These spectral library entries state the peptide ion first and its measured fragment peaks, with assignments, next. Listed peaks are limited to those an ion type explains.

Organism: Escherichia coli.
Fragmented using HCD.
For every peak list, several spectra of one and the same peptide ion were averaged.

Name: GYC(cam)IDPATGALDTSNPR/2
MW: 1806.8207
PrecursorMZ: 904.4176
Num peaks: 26
133.043 512 imm. C(cam)
136.076 59 imm. Y
169.097 38 int(PA)
175.119 40 y1
193.097 120 a2
221.092 94 b2
246.127 192 int(C(cam)I-CO)
272.172 123 y2
274.122 96 int(C(cam)I)
353.127 65 a3
381.122 630 b3
389.148 377 int(C(cam)ID)
473.246 33 y4
574.293 196 y5
600.303 31 y12++
609.232 35 b5
689.320 96 y6
802.406 94 y7
873.441 59 y8
930.463 235 y9
1031.511 172 y10
1102.548 78 y11
1181.587 39 y12-H2O
1199.600 999 y12
1314.628 345 y13
1427.710 93 y14
Chance of being right: 0.99